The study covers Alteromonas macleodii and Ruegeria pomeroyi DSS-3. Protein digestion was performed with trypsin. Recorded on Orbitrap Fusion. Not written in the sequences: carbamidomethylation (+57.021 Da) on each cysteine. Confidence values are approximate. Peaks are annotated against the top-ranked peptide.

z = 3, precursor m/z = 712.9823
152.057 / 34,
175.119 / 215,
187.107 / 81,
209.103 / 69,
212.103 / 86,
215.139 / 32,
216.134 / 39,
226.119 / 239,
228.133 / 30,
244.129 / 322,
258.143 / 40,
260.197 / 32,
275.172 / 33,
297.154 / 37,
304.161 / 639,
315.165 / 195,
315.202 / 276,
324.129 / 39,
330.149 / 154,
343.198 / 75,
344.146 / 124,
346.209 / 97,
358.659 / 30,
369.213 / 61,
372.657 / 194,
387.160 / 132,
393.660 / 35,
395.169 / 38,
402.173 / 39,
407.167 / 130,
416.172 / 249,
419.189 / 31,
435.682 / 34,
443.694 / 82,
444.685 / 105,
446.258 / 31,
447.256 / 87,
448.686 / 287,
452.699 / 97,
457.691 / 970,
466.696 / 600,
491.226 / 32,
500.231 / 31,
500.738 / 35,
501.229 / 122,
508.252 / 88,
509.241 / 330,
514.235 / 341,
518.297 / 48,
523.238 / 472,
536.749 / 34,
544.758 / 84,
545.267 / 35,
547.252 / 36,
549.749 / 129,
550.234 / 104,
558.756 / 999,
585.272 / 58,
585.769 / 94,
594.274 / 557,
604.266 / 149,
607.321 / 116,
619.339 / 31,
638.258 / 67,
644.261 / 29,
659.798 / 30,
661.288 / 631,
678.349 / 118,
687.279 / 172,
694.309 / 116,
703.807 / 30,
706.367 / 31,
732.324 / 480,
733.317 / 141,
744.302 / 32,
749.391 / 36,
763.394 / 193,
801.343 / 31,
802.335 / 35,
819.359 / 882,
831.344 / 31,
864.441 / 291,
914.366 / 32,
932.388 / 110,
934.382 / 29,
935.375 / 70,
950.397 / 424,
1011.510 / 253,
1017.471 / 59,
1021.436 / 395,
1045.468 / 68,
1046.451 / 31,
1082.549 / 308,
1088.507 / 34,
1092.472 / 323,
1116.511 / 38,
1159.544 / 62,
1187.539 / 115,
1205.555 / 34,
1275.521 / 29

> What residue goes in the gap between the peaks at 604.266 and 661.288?
Between the peaks lies a gap of 57.022, matching glycine (G), for which the residue mass is 57.021.

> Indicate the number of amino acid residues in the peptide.
Length: 20 residues.

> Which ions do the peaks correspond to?
558.756 b10++, 457.691 b8-H2O++, 819.359 y8+, 304.161 y2+, 661.288 y6+, 466.696 b8++, 594.274 b11++, 732.324 y7+, 523.238 b9++, 950.397 y9+, 1021.436 y10+, 514.235 b9-H2O++, 1092.472 y11+, 416.172 b7++, 175.119 y1+, 372.657 b6++, 687.279 b5+, 604.266 y5+, 387.160 b3+, 407.167 b7-H2O++, 549.749 b10-H2O++, 344.146 b5++, 694.309 b13-H2O++, 1187.539 b11+, 932.388 b8+, 585.769 b11-NH3++, 1045.468 b9+, 1159.544 a11+, 1017.471 a9+, 585.272 b11-H2O++, 1116.511 b10+, 547.252 y4+, 802.335 y8-NH3+, 1205.555 y12+, 1088.507 a10+, 215.139 internal TL, 914.366 b8-H2O+, 744.302 b6+, 801.343 y8-H2O+, 419.189 y3+, 831.344 b7+, 659.798 b12++, 644.261 y6-NH3+

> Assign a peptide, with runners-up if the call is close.
DRDYHGSTLAAMSAGGQDER
Assignment confidence: 99%
Likely interfering peptide: VSGVAFTGSTATAQK, charge 2, m/z 712.87; its peaks: 187.107 b2+, 244.129 b3+, 275.172 y2+, 343.198 b4+, 346.209 y3+, 447.256 y4+, 619.339 y6+, 763.394 y8+, 864.441 y9+, 1011.510 y10+, 1082.549 y11+